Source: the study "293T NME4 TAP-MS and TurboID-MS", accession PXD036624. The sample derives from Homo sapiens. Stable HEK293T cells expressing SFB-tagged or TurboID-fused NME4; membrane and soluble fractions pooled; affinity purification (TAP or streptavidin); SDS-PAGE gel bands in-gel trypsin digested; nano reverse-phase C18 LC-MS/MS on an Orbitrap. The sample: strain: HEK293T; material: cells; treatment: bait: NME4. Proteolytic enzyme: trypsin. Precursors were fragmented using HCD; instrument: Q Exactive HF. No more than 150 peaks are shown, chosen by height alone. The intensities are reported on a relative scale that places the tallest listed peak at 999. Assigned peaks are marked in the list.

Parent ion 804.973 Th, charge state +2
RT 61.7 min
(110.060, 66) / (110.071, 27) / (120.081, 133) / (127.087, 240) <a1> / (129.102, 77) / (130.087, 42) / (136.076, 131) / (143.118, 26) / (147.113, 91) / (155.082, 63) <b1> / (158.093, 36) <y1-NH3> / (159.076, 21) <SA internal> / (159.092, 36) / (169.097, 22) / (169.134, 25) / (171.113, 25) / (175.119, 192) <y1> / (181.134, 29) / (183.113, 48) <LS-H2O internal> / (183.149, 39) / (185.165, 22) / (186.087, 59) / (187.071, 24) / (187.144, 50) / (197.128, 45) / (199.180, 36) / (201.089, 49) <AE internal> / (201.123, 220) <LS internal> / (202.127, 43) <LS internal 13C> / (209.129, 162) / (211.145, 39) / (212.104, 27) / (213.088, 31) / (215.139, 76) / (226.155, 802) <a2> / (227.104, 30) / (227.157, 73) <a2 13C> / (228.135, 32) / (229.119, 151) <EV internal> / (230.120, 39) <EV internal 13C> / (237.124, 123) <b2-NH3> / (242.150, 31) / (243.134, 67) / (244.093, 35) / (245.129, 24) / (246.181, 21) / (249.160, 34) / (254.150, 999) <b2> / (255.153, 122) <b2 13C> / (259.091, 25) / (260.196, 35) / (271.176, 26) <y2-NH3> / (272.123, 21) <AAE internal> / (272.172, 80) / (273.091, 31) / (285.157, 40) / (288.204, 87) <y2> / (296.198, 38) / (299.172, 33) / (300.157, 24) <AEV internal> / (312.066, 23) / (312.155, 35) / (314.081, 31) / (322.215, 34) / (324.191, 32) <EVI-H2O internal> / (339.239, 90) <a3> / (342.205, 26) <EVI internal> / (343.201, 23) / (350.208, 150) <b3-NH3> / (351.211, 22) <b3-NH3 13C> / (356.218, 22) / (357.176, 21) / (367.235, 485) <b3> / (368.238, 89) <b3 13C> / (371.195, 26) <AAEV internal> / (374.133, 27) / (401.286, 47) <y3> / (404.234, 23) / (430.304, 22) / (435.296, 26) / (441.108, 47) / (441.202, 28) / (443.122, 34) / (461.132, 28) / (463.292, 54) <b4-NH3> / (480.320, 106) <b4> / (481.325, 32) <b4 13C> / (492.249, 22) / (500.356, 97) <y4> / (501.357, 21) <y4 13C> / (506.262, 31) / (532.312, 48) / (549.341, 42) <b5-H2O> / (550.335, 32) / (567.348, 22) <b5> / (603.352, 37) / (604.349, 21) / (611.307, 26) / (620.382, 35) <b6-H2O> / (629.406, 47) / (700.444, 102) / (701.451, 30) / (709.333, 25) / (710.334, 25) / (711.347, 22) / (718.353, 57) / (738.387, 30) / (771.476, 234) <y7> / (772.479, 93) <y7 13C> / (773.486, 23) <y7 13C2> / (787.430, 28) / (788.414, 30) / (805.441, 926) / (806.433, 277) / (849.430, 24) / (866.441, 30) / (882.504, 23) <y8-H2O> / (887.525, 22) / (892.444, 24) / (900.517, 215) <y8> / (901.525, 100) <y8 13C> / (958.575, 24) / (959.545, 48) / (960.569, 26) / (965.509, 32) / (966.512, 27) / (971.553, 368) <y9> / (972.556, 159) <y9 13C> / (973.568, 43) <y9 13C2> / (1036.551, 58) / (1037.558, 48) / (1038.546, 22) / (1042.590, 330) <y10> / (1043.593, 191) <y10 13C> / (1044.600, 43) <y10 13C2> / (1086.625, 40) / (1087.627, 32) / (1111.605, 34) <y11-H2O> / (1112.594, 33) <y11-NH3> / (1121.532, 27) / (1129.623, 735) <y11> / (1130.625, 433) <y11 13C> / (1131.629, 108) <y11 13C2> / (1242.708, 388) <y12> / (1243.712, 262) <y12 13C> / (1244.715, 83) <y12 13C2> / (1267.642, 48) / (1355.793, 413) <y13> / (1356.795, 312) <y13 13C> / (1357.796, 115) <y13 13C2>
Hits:
  [+26.0157]-QVLLSAAEAAEVILR - fairly confident
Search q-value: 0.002
Protein's organism: Homo sapiens